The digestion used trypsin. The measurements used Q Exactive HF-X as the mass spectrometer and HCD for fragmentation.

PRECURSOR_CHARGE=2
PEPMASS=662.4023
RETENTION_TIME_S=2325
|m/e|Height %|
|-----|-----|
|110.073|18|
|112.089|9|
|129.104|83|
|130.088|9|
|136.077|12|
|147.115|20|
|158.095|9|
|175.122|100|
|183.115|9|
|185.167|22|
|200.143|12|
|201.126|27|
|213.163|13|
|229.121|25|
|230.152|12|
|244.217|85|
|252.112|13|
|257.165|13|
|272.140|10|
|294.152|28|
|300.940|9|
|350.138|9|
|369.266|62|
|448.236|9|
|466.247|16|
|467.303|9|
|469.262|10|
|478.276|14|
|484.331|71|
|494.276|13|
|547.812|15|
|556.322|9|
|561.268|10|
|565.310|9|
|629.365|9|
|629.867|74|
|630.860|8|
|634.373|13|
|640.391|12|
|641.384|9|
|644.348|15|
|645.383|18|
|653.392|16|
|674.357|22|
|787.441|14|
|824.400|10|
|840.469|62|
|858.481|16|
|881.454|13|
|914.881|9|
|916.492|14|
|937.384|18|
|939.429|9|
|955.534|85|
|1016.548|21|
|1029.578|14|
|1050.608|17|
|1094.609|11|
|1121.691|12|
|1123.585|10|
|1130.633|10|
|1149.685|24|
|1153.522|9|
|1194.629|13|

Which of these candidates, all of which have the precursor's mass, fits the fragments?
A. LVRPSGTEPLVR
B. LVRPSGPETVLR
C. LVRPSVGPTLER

Pick A, LVRPSGTEPLVR.

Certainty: 99%
Fragment matches: 112.09: R-NH3 immonium | 158.10: y1-NH3 | 175.12: y1 | 185.17: a2 | 213.16: b2 | 257.17: y2-NH3 | 369.27: b3 | 467.30: y4-NH3 | 469.26: b9++ | 484.33: y4 | 547.81: y10-NH3++ | 556.32: y10++ | 653.39: parent-H2O++ | 840.47: b8 | 858.48: y8 | 955.53: y9 | 1050.61: b10 | 1094.61: y10-NH3 | 1149.69: b11